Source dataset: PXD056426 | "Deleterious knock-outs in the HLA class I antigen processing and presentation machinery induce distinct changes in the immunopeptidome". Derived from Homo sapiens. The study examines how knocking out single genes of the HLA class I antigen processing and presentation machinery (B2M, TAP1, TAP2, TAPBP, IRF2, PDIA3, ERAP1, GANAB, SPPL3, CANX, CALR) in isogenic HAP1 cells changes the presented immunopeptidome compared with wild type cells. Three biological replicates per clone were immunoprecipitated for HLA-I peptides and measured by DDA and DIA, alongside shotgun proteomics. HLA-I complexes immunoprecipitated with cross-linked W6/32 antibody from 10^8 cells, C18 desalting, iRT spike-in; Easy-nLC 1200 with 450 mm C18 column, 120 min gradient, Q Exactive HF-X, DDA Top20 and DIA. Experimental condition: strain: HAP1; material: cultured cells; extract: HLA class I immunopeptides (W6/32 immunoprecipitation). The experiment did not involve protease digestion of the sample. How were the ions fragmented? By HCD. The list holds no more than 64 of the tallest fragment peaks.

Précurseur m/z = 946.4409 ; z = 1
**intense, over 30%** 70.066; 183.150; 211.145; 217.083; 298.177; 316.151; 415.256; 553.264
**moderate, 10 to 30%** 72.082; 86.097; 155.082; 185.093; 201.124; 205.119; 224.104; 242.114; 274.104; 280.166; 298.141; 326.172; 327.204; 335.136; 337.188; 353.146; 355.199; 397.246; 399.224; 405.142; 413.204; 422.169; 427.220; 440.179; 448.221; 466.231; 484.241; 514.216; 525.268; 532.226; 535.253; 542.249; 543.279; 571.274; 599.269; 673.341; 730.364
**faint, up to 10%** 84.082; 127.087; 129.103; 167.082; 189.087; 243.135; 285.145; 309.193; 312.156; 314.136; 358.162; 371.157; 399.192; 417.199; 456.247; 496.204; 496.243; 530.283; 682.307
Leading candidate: SEGPSLEDL
Conf.: confident
Alternative assignments: none in contention
Modifications: none; Calculated mass: 945.4291 Da; Intensity explained: 39%; Bond coverage: 4 of 8; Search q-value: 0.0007; Species: Homo sapiens; Measured neutral mass: 945.434 Da; Residues whose order the peaks leave open: S1-E2, S5-L6, E7-L9
Fragment matches: {"y6+": 673.34, "y7+": 730.36, "b2+": 217.08, "b3+": 274.10, "b4+": 371.16, "b6+": 571.27, "y3-H2O+": 358.16, "b4-H2O+": 353.15, "b5-H2O+": 440.18, "b6-H2O+": 553.26, "b7-H2O+": 682.31, "a2+": 189.09, "a6+": 543.28, "int. GPS-H2O": 224.10, "int. GPS": 242.11, "int. PSL-H2O": 280.17, "int. PSL": 298.18, "int. GPSL": 355.20, "int. PSLE": 427.22, "int. PSLED": 542.25, "imm P": 70.07, "imm L/I": 86.10}
Probably mixed in: SEVTDPLSV, charge 1, m/z 946.48; its peaks: y2+ 205.12, b3+ 316.15, y4+ 415.26, b4+ 417.20, y5+ 530.28, b5+ 532.23